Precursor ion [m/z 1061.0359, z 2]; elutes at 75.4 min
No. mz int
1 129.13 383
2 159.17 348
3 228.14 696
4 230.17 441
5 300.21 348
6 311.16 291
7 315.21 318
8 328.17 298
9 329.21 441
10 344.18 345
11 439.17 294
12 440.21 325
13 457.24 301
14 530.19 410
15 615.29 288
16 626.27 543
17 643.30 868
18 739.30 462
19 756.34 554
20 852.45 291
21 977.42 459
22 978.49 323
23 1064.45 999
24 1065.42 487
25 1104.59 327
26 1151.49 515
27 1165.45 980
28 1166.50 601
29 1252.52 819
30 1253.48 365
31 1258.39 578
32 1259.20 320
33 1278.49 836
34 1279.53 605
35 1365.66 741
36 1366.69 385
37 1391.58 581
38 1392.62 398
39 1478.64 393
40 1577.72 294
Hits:
1) INTQWLLTSGTTEANAWKS (fairly high)
Modified residues: none
Formula: C94H145N25O31
Monoisotopic mass: 2120.0538 Da
Explained intensity: 54%
Backbone bonds with an ion: 8 of 18
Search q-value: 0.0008
Protein: Streptavidin (P22629)
Position in protein: 128-146
Protein's organism: Streptomyces avidinii
Observed mass: 2120.057 Da
Residues whose order the peaks leave open: I1-N2, G10-S19
Matched peaks: 1064.45 [y10], 1151.49 [y11], 1252.52 [y12], 1365.66 [y13], 1478.64 [y14], 228.14 [b2], 329.21 [b3], 457.24 [b4], 643.30 [b5], 756.34 [b6], 311.16 [b3-H2O], 439.17 [b4-H2O], 440.21 [b4-NH3], 626.27 [b5-NH3], 739.30 [b6-NH3], 852.45 [b7-NH3], 615.29 [a5], 159.17 [imm(W)], 1065.42 [y10 isotope], 1253.48 [y12 isotope], 1366.69 [y13 isotope]

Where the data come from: The enzyme used for digestion was trypsin. These are HCD spectra acquired on Orbitrap Fusion. Expect fragment mass errors of up to 0.5 m/z.